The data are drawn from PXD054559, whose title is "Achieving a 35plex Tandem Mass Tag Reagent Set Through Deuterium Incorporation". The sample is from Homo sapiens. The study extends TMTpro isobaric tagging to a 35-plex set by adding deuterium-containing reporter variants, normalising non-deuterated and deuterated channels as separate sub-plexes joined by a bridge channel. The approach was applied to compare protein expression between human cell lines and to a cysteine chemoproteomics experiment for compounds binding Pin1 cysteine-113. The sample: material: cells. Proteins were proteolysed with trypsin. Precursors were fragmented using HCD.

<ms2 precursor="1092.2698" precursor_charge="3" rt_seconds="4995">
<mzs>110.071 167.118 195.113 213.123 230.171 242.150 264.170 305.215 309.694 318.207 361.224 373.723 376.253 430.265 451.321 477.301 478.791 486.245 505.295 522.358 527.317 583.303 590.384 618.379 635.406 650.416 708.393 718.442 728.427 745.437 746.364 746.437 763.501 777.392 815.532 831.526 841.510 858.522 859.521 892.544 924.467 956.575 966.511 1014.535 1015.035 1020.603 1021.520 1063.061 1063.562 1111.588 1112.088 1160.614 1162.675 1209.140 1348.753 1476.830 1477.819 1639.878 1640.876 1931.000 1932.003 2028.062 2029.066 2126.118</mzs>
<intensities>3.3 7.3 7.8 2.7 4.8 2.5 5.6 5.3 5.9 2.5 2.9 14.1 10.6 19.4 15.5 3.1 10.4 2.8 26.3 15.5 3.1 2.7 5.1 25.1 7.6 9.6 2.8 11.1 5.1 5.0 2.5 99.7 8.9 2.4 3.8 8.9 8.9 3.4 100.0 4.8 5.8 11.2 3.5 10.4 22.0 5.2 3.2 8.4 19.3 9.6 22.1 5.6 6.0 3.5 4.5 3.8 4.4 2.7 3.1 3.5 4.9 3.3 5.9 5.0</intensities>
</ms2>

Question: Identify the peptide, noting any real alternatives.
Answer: [+304.2071]-AELQLPPPPPPGHYGAWAAQELQAK[+304.2071]
Confidence: 0.99
Other contenders: nothing close

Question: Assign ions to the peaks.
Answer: 110.071 (H immonium), 167.118 (internal PP-CO), 195.113 (internal PP), 242.150 (internal LQ), 305.215 (whole tag), 376.253 (b1), 451.321 (y1), 477.301 (a2), 486.245 (internal PPPGH), 505.295 (b2), 522.358 (y2), 583.303 (internal PPPPGH), 590.384 (a3), 618.379 (b3), 650.416 (y3), 718.442 (a4), 728.427 (b4-H2O), 746.437 (b4), 763.501 (y4), 831.526 (a5), 841.510 (b5-H2O), 859.521 (b5), 892.544 (y5), 956.575 (b6), 1014.535 (y16++), 1015.035 (y16++ isotope), 1020.603 (y6), 1063.061 (y17++), 1063.562 (y17++ isotope), 1111.588 (y18++), 1112.088 (y18++ isotope), 1162.675 (y8), 1348.753 (y9), 1639.878 (y12), 1640.876 (y12 isotope), 1931.000 (y15), 1932.003 (y15 isotope), 2028.062 (y16), 2029.066 (y16 isotope)

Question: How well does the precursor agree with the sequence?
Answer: Expected m/z 1092.2671; deviation +2.4 ppm.